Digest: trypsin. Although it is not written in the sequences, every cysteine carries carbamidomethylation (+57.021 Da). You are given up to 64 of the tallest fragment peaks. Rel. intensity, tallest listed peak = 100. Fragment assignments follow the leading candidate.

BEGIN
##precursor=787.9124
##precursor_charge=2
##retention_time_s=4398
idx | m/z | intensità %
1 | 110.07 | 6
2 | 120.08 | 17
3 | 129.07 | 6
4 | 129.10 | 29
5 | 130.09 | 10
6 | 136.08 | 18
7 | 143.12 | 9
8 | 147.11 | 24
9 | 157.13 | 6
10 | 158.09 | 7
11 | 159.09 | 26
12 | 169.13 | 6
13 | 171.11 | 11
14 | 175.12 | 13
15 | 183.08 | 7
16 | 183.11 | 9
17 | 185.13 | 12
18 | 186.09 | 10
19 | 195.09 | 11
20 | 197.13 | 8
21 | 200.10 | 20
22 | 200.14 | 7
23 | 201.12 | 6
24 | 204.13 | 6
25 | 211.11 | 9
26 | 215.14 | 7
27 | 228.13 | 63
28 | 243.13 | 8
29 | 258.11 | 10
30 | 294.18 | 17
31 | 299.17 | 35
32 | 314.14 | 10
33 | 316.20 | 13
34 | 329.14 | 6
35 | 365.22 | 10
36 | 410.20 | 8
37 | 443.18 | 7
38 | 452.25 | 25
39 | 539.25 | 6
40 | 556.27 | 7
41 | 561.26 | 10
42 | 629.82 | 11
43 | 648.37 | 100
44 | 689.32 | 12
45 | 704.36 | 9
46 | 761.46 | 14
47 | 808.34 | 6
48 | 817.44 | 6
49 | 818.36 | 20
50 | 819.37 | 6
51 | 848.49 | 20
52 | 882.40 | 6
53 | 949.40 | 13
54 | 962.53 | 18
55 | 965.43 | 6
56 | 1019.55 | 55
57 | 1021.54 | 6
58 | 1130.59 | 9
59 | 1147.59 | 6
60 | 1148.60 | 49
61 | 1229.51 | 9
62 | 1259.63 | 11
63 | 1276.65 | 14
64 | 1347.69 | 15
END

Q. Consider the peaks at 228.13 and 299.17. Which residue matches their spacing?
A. With a residue mass of 71.04, alanine (A) matches the gap of 71.04.

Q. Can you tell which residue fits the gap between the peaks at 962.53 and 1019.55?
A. The distance between the peaks is 57.02, which fits the residue mass of glycine (G), 57.02.

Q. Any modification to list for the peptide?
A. No, none to report.

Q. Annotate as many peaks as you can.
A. 120.08 is imm(F); 129.10 is y1-H2O+; 130.09 is y1-NH3+; 147.11 is y1+; 158.09 is internal NA-CO; 169.13 is internal PV-CO; 183.11 is internal SL-H2O; 186.09 is internal NA; 197.13 is internal PV; 200.10 is internal AQ; 200.14 is a2+; 201.12 is internal SL; 211.11 is b2-NH3+; 228.13 is b2+; 258.11 is internal QE; 294.18 is y2+; 299.17 is b3+; 314.14 is internal NAQ; 329.14 is internal AQE; 365.22 is y3+; 410.20 is b4-NH3+; 452.25 is y4+; 539.25 is b5-NH3+; 556.27 is b5+; 629.82 is y12-H2O++; 648.37 is y6+; 761.46 is y7+; 848.49 is y8+; 962.53 is y9+; 1019.55 is y10+; 1130.59 is y11-H2O+; 1148.60 is y11+; 1259.63 is y12-NH3+; 1276.65 is y12+; 1347.69 is y13+

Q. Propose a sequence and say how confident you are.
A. INAQEGNSLPVSAFK (prob. 99%)
Probable co-eluting peptide: IGDTHEGTATMDWMEQEQER, charge 3, m/z 788.67; its peaks: 171.11 is b2+; 175.12 is y1+; 561.26 is y4+; 689.32 is y5+; 882.40 is b9+; 949.40 is y7+; 1229.51 is b12+